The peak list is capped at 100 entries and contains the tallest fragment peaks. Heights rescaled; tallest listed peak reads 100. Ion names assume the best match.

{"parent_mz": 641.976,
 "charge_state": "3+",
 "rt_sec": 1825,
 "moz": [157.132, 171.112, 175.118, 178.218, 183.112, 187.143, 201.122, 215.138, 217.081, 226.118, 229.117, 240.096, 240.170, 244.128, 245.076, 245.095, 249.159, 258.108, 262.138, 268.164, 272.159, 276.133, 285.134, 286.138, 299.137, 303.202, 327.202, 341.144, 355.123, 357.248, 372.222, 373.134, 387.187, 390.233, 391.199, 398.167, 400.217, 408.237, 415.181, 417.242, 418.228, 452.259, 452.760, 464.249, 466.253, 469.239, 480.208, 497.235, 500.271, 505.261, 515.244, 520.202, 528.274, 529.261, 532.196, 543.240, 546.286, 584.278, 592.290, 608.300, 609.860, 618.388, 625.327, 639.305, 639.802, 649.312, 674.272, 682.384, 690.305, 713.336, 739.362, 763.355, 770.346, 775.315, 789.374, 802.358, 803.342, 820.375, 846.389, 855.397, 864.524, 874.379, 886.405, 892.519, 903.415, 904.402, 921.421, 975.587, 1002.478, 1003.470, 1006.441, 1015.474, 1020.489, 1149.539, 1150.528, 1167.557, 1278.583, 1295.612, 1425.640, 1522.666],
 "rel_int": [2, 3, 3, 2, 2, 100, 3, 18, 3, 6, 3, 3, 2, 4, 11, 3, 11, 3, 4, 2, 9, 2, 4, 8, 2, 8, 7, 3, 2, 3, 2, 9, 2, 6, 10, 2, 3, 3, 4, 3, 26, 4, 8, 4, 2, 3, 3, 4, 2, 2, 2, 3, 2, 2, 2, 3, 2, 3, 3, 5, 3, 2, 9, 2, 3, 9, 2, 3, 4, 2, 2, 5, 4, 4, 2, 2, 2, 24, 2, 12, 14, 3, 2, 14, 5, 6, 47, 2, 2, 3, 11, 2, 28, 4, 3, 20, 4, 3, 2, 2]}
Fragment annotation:
171.11	internal LG
183.11	internal VT-H2O
187.14	a2
201.12	internal VT
215.14	b2
217.08	internal DE-CO
229.12	internal ID
240.10	internal EQ-H2O
244.13	y2-H2O
245.08	internal DE
258.11	internal EQ
262.14	y2
272.16	b3
276.13	internal QF
286.14	internal GID
355.12	internal DEQ-H2O
372.22	y3-H2O
373.13	internal DEQ
390.23	y3
415.18	internal GIDE
500.27	b5
505.26	y4
520.20	internal DEQF
584.28	y11^2+
592.29	y5
608.30	y17^3+
639.31	y12-H2O^2+
639.80	y12-NH3^2+
649.31	y6
739.36	b7-H2O
763.36	y7
770.35	y14^2+
802.36	y8-H2O
803.34	y8-NH3
820.38	y8
846.39	y16-H2O^2+
855.40	y16^2+
903.42	y9-H2O
904.40	y9-NH3
921.42	y9
1002.48	y10-H2O
1003.47	y10-NH3
1020.49	y10
1149.54	y11-H2O
1150.53	y11-NH3
1167.56	y11
1278.58	y12-NH3
1295.61	y12
1522.67	y14-NH3
Match: TLGIDEQFVTGNGSDKDK
How sure: 99%
Runners-up: none found
Chemical formula: C81H130N22O32
Cleavages seen: 16 of 17
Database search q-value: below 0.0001
Order not fixed by the main ion series: D17-K18

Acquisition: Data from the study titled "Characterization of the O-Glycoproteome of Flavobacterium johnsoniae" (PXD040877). The material is from Flavobacterium johnsoniae UW101. The sample: strain: UW101; material: soluble fraction; extract: SDS-PAGE gel bands, trypsin digest. Enzymatic digestion was performed using trypsin. Mass spectrometer used: Orbitrap Fusion Lumos.